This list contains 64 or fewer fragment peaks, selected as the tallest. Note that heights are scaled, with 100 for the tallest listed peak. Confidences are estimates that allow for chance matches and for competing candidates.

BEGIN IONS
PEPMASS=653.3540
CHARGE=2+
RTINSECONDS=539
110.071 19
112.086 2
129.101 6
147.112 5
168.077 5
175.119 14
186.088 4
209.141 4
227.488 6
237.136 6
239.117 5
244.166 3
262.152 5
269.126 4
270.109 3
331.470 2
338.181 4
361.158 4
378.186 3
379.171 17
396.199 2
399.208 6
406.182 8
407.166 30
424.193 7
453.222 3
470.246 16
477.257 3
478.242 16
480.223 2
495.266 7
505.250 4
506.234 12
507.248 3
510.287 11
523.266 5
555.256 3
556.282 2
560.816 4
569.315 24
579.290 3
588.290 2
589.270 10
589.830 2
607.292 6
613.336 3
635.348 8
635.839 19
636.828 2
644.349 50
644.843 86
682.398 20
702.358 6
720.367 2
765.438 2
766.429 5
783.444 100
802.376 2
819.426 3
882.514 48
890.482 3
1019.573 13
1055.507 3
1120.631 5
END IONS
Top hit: QGTHVTIVAHSR [99%]
Mods: none; Molecular formula: C55H92N20O17; Theoretical neutral mass: 1304.6949 Da; Mass error: -1.1 ppm; Intensity explained: 79%; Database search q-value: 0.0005; Measured neutral mass: 1304.693 Da; Residues the ladder does not order: Q1-G2
Fragment ions: 175.119 [y1], 262.152 [y2], 399.208 [y3], 470.246 [y4], 569.315 [y5], 682.398 [y6], 783.444 [y7], 882.514 [y8], 1019.573 [y9], 510.287 [y9 2+], 1120.631 [y10], 560.816 [y10 2+], 186.088 [b2], 424.193 [b4], 523.266 [b5], 453.222 [y4-NH3], 765.438 [y7-H2O], 766.429 [y7-NH3], 168.077 [b2-H2O], 269.126 [b3-H2O], 270.109 [b3-NH3], 406.182 [b4-H2O], 407.166 [b4-NH3], 505.250 [b5-H2O], 506.234 [b5-NH3], 720.367 [b7-NH3], 819.426 [b8-NH3], 890.482 [b9-NH3], 396.199 [a4], 495.266 [a5], 644.349 [parent-H2O 2+], 644.843 [parent-NH3 2+], 209.141 [HV-CO internal], 237.136 [HV internal], 338.181 [THV internal], 110.071 [imm. H], 112.086 [imm. R-NH3]

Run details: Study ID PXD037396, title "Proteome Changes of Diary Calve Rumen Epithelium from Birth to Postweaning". The sample was taken from Bos taurus. enzyme=trypsin. For these measurements the instrument was Q Exactive HF and fragmentation was done by HCD.